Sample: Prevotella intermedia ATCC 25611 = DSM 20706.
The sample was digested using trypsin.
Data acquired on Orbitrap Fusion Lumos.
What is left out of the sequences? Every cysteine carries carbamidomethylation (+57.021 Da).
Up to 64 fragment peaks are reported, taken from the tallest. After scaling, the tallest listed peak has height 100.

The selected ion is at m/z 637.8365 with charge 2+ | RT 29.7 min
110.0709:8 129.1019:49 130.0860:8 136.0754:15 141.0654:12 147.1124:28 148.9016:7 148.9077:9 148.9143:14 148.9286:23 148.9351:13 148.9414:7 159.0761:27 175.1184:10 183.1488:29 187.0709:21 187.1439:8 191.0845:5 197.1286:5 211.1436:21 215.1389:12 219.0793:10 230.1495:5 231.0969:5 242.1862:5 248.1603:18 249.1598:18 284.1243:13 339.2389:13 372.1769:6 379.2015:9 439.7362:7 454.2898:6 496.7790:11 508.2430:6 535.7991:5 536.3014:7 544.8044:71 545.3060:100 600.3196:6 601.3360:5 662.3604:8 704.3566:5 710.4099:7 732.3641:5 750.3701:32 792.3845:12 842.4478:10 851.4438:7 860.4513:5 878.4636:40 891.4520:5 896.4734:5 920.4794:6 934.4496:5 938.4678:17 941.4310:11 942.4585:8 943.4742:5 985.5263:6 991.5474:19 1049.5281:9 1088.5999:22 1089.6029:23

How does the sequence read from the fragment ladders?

The neutral mass of the precursor (m/z 637.8365, 2+) is 1273.658 Da.

The y ions, taken from the C-terminus, build up from water plus a proton (19.018):
y1 147.1124: +128.0946 = K
y2 248.1603: +101.0479 = T
y3 379.2015: +131.0412 = M
y4 508.2430: +129.0415 = E
y6 750.3701: +242.1271 = a gap that may be E + L/I, or K + N (this step gives no order)
y7 878.4636: +128.0935 = K
y8 991.5474: +113.0838 = L/I
y9 1088.5999: +97.0525 = P
The gap from the last y ion to the whole peptide (MH+) is 186.07, which corresponds to a gap that may be W, or A + D, or E + G (this step gives no order)

The b series is read from the N-terminus and starts from a proton (1.007):
b? 187.0709: +186.0636 = a gap that may be W, or A + D, or E + G (this step gives no order)
b? 284.1243: +97.0534 = P
b? 896.4734: +612.3491 = a gap, left open
(MH+ - H2O) less the final b ion: 360.18 = a gap, left open

Reading, N- to C-terminus: {186.0636}PLK{242.1271}EMTK (unresolved stretches are given as masses). Each L may be isoleucine.

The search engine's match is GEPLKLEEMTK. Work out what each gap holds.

- GE: calculated 186.064, observed 186.0636
- LE: calculated 242.127, observed 242.1271
Peptide mass: 1273.659 Da (calculated).

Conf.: secure
What each peak is:
* 129.10 = y1-H2O+
* 130.09 = y1-NH3+
* 147.11 = y1+
* 159.08 = a2+
* 187.07 = b2+
* 230.15 = y2-H2O+
* 248.16 = y2+
* 284.12 = b3+
* 339.24 = internal-PLK
* 372.18 = internal-LEE
* 379.20 = y3+
* 439.74 = y7++
* 508.24 = y4+
* 535.80 = y9-H2O++
* 536.30 = y9-H2O++ isotope
* 544.80 = y9++
* 600.32 = y10-H2O++
* 710.41 = internal-PLKLEE
* 732.36 = y6-H2O+
* 750.37 = y6+
* 860.45 = y7-H2O+
* 878.46 = y7+
* 896.47 = b8+
* 991.55 = y8+
* 1088.60 = y9+
* 1089.60 = y9+ isotope